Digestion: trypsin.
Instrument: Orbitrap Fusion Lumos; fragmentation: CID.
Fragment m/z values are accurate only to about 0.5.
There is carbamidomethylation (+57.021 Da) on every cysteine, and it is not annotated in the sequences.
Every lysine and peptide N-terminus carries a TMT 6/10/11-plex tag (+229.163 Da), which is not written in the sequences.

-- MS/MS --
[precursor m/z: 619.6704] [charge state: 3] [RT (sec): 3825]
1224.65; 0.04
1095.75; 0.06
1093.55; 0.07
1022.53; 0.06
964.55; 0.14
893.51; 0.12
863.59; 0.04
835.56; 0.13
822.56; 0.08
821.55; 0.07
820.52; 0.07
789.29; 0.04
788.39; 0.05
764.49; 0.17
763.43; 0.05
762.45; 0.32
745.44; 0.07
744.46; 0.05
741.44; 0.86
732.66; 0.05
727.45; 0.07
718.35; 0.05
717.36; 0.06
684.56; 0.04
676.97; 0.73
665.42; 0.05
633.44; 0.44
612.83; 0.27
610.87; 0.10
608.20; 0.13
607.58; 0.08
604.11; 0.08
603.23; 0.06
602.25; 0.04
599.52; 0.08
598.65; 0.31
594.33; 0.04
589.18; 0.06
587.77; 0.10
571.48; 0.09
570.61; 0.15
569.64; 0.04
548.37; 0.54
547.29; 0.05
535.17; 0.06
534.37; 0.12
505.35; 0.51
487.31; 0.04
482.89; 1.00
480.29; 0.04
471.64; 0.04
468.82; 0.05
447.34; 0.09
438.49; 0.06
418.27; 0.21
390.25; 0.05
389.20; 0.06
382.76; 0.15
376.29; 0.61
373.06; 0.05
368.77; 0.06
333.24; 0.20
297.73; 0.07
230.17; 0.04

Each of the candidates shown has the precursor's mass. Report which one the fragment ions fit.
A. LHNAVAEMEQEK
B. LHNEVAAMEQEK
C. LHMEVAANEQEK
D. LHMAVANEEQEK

Answer: A

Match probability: 99%
Peak assignments: b3 2+ = 297.73; b4 2+ = 333.24; y1 = 376.29; b5 2+ = 382.76; b6 2+ = 418.27; y5 2+ = 447.34; b2 = 480.29; b7 2+ = 482.89; y2-H2O = 487.31; y2 = 505.35; y7 2+ = 547.29; b8 2+ = 548.37; y8-H2O 2+ = 587.77; b3 = 594.33; b9-H2O 2+ = 604.11; b9 2+ = 612.83; y3 = 633.44; b4 = 665.42; b10 2+ = 676.97; b11 2+ = 741.44; y4-H2O = 744.46; y4-NH3 = 745.44; y4 = 762.45; y4 isotope = 763.43; b5 = 764.49; b6 = 835.56; y5 = 893.51; b7 = 964.55; y6 = 1022.53; y7 = 1093.55; b8 = 1095.75; b9 = 1224.65